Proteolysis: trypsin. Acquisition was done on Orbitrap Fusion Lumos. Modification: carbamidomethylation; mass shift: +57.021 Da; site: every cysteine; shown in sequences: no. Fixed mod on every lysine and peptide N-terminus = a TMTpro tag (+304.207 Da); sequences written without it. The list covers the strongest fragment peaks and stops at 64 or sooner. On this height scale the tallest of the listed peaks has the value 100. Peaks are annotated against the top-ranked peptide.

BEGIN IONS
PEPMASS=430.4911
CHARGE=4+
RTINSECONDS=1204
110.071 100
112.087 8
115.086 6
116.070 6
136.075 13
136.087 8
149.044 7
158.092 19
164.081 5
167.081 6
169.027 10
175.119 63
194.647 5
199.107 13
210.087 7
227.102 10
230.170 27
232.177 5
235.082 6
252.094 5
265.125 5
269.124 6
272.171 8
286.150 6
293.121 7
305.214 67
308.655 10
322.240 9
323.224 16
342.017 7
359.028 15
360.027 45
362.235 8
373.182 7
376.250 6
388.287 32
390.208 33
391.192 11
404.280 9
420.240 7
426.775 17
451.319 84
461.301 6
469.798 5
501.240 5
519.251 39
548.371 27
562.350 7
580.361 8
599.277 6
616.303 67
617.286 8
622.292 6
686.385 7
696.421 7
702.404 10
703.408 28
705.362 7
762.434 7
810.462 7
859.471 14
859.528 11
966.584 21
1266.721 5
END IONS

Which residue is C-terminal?
R, that is, arginine.

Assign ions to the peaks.
immonium H (110.071), immonium R-NH3 (112.087), y(1)-NH3 (158.092), y(1) (175.119), y(2)-NH3 (286.150), intact tag (305.214), y(5)^2+ (308.655), y(3)-NH3 (373.182), y(3) (390.208), b(2)^2+ (426.775), y(4)-H2O (501.240), y(4) (519.251), y(5)-NH3 (599.277), y(5) (616.303), b(3) (966.584)

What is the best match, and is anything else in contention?
KN(+0.98)NHPESQR
Certainty: high
Alternatives: KNN(+0.98)HPESQR (very low)

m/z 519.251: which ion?
Identity of m/z 519.251: y(4) - the last 4 residues (ESQR), charge 1+.

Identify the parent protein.
CD109 antigen (Cd109, Q8R422), residues 402 to 410.

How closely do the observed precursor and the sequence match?
Expected m/z 430.4912; deviation -0.2 ppm.

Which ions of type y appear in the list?
y1, y3, y4 and y5.